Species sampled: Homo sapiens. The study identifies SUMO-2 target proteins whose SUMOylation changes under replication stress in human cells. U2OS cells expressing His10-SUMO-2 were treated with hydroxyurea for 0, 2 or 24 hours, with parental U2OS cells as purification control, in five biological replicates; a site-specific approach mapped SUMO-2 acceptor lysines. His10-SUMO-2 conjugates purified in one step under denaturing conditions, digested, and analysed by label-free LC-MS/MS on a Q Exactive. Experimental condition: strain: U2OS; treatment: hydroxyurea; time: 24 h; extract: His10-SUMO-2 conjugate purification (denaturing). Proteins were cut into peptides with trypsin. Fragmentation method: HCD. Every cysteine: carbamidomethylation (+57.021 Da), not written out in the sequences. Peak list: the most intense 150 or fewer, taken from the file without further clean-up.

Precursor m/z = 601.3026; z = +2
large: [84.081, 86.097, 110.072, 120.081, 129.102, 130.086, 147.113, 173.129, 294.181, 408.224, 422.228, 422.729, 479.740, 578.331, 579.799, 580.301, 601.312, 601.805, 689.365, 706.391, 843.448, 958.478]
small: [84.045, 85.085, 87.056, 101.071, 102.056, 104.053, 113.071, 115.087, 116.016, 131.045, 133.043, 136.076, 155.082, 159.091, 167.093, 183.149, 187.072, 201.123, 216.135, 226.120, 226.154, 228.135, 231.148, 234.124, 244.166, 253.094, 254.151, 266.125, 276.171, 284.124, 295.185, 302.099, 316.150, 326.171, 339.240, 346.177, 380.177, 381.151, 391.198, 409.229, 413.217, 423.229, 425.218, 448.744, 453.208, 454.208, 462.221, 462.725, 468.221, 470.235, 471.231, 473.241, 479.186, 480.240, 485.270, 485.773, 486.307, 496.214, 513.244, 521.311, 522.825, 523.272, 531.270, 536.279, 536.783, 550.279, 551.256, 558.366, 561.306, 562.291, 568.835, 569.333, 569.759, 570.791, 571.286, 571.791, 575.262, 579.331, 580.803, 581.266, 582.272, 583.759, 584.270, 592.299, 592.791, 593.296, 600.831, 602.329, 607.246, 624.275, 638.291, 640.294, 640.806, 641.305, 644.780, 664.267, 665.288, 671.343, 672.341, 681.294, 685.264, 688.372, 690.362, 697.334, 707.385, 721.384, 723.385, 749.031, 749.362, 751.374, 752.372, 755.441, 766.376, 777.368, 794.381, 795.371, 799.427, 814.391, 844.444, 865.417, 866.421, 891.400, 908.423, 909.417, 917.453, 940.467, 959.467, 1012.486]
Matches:
#1 (carb)-SLDHQGINFK	near certain
Modified residues: carbamylation on the N-terminus
Formula: C52H80N16O17
Calculated monoisotopic mass: 1200.5887 Da
Matched intensity: 59%
Backbone bonds with an ion: 9 of 9
Organism: Homo sapiens
Measured neutral mass: 1200.591 Da
Residues whose order the peaks leave open: none
Labelled peaks: {"147.113": "y1", "294.181": "y2", "408.224": "y3", "521.311": "y4", "578.331": "y5", "706.391": "y6", "843.448": "y7", "422.228": "y7^2", "958.478": "y8", "479.740": "y8^2", "536.279": "y9^2", "131.045": "b1", "496.214": "b4", "624.275": "b5", "681.294": "b6", "794.381": "b7", "908.423": "b8", "129.102": "y1-18", "130.086": "y1-17", "276.171": "y2-18", "391.198": "y3-17", "561.306": "y5-17", "689.365": "y6-17", "940.467": "y8-18", "471.231": "y8-17^2", "226.120": "b2-18", "607.246": "b5-17", "664.267": "b6-17", "891.400": "b8-17", "216.135": "a2", "468.221": "a4", "592.299": "prec-18^2", "592.791": "prec-17^2", "228.135": "internal IN", "253.094": "internal DH", "266.125": "internal HQ", "381.151": "internal DHQ", "413.217": "internal QGIN", "84.045": "Imm-Q-17", "84.081": "Imm-K-17", "86.097": "Imm-L/I", "87.056": "Imm-N", "101.071": "Imm-Q", "110.072": "Imm-H", "120.081": "Imm-F", "85.085": "Imm-K-17 iso1", "295.185": "y2 iso1", "409.229": "y3 iso1", "422.729": "y7^2 iso1", "423.229": "y7^2 iso2", "480.240": "y8^2 iso1", "536.783": "y9^2 iso1", "579.331": "y5 iso1", "593.296": "prec-17^2 iso1", "690.362": "y6-17 iso1", "844.444": "y7 iso1"}